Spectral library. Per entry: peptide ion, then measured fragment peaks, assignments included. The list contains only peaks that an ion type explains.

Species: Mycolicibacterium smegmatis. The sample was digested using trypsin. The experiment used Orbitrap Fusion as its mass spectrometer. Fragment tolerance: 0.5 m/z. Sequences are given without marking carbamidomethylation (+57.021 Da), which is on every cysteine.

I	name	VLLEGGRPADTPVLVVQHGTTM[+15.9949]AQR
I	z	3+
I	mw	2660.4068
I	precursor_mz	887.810
175.1 35 <y1+>; 185.1 58 <a2+>; 213.2 60 <b2+>;
326.2 25 <b3+>; 459.4 44 <y8++>; 512.1 30 <b5+>;
555.6 65 <b11++>; 604.1 93 <b12++>; 653.7 100 <b13++>;
710.3 73 <b14++>; 759.7 34 <b15++>; 780.4 62 <y7+>;
917.6 65 <y8+>; 918.5 49 <y8+ M+1>; 1008.5 29 <b10+>;
1045.5 51 <y9+>; 1109.7 27 <b11+>; 1305.7 27 <b13+>
Confidence in the match: firm

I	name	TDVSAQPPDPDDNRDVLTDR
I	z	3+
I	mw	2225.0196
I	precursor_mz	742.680
175.2 16 <y1+>; 217.1 12 <b2+>; 316.2 5 <b3+>;
385.3 4 <b4-H2O+>; 403.2 3 <b4+>; 474.2 3 <b5+>;
494.8 9 <y8++>; 504.2 3 <y4+>; 552.3 11 <y9++>;
603.3 9 <y5+>; 604.4 4 <y5+ M+1>; 658.6 100 <y11++>;
764.5 11 <y13++>; 813.3 52 <y14++>; 956.1 6 <y17++>
Confidence in the match: firm

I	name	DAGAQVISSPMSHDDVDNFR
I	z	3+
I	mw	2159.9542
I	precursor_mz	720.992
159.1 39 <a2+>; 169.2 26 <b2-H2O+>; 175.1 36 <y1+>;
187.0 39 <b2+>; 226.2 100 <b3-H2O+>; 322.2 22 <y2+>;
436.2 30 <y3+>; 650.4 22 <y5+>; 666.8 61 <y11++>;
710.5 33 <y12++>; 753.9 35 <y13++>; 810.6 47 <y14++>;
854.4 25 <b17-H2O++>; 1104.5 28 <y9+>
Confidence in the match: firm

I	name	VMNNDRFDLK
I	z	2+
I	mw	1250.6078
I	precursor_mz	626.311
129.1 57 <y1-H2O+>; 147.2 60 <y1+>; 203.1 72 <a2+>;
231.1 23 <b2+>; 242.2 12 <y2-H2O+>; 260.2 73 <y2+>;
327.2 9 <b3-H2O+>; 576.8 29 <y9++>; 678.4 17 <y5+>;
907.5 20 <y7+>; 992.5 100 <b8+>; 993.4 41 <b8+ M+1>;
1021.5 43 <y8+>; 1022.5 16 <y8+ M+1>; 1135.6 13 <y9-NH3+>;
1152.6 22 <y9+>
Confidence in the match: firm

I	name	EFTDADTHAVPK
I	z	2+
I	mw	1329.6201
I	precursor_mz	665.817
120.2 6 <imm. F>; 129.1 18 <y1-H2O+>; 147.1 17 <y1+>;
226.2 20 <y2-H2O+>; 244.2 100 <y2+>; 249.1 74 <a2+>;
259.1 16 <b2-H2O+>; 277.1 14 <b2+>; 343.3 12 <y3+>;
360.2 9 <b3-H2O+>; 414.3 6 <y4+>; 475.2 7 <b4-H2O+>;
528.1 10 <y10++>; 551.4 5 <y5+>; 634.5 14 <y6-H2O+>;
652.4 7 <y6+>; 767.4 9 <y7+>; 838.5 8 <y8+>;
899.3 8 <b8-H2O+>; 917.5 6 <b8+>; 953.4 9 <y9+>;
970.5 12 <b9-H2O+>; 971.4 8 <b9-H2O+ M+1>; 988.4 7 <b9+>;
989.4 5 <b9+ M+1>; 1054.6 7 <y10+>; 1069.5 5 <b10-H2O+>
Confidence in the match: firm

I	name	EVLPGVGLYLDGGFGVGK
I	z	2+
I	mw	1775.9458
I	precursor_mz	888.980
120.2 23 <imm. F>; 129.2 30 <y1-H2O+>; 136.0 25 <imm. Y>;
186.1 15 <y2-H2O+>; 201.1 83 <a2+>; 204.2 48 <y2+>;
211.1 25 <b2-H2O+>; 229.2 100 <b2+>; 303.2 17 <y3+>;
360.2 33 <y4+>; 621.5 45 <y7+>; 622.3 22 <y7+ M+1>;
718.6 92 <y15++>; 719.3 20 <y8-NH3+>; 736.4 35 <y8+>;
849.5 30 <y9+>; 1012.6 45 <y10+>; 1182.6 58 <y12+>;
1183.6 40 <y12+ M+1>; 1338.7 16 <y14+>
Confidence in the match: firm